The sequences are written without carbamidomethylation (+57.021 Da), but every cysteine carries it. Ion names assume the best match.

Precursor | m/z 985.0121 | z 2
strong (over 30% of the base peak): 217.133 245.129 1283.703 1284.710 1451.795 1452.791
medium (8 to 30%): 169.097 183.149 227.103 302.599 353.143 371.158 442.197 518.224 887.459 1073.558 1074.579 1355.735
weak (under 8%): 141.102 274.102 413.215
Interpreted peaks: y7 at 887.459, y9 +SV at 1073.558, y11 +PI at 1283.703, y13 +PA at 1451.795, b3 +SGE at 274.102, b4 +P at 371.158, b5 +F at 518.224, b4-H2O at 353.143, internal PFPA at 413.215
Proposed sequence: SGEPFPAPISVGYMYILK
Estimated confidence: 90%
PTMs: none; Matched intensity: 28%; Cleavages seen: 6 of 17; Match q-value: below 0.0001; Precursor neutral mass: 1968.010 Da; Order not fixed by the main ion series: S1-E3, P6-A7, P8-I9, S10-V11, G12-K18

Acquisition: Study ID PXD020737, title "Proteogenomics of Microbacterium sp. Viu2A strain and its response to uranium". Sample species: Microbacterium sp. Conditions of this sample: strain: Viu2A. Digestion was done with trypsin. The mass spectrometer used for acquisition was Q Exactive HF.